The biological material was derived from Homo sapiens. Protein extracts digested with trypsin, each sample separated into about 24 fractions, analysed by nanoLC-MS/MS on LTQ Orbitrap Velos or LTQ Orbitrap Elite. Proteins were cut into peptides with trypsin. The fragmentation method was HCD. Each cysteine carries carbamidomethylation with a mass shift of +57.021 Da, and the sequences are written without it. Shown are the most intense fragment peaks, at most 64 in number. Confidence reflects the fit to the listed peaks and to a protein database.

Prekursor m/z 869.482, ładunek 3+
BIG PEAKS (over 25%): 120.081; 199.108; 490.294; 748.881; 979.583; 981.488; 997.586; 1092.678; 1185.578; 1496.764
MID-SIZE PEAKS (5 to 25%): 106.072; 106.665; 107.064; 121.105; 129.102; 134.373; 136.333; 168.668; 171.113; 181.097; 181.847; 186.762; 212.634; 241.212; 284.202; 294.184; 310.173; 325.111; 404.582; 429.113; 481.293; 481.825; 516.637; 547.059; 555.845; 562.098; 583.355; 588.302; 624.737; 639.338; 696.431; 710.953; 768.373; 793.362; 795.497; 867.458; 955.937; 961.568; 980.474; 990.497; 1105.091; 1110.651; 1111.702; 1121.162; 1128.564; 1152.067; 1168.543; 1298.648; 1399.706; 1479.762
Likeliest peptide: (ac)-LKLGEIVTTIPTIGFNVETVEYK (confidence 99%)
Modifications: acetylation on the N-terminus; Molecular formula: C121H196N26O37; Bonds covered: 15 of 22; Observed mass: 2605.424 Da; Residues whose order the peaks leave open: L1-K2, L3-E5, T19-E21, Y22-K23
Fragment annotation: 120.08: imm(F) | 129.10: y_1-H2O | 171.11: internal LG | 181.10: internal PT-H2O | 199.11: internal PT | 284.20: b_2 | 310.17: y_2 | 490.29: b_9-H2O++ | 555.85: b_10++ | 583.36: b_5 | 639.34: y_5 | 696.43: b_6 | 748.88: y_13++ | 768.37: y_6 | 795.50: b_7 | 867.46: y_7 | 979.58: b_9-H2O | 981.49: y_8 | 997.59: b_9 | 1092.68: b_10-H2O | 1128.56: y_9 | 1168.54: y_10-NH3 | 1185.58: y_10 | 1298.65: y_11 | 1399.71: y_12 | 1479.76: y_13-NH3 | 1496.76: y_13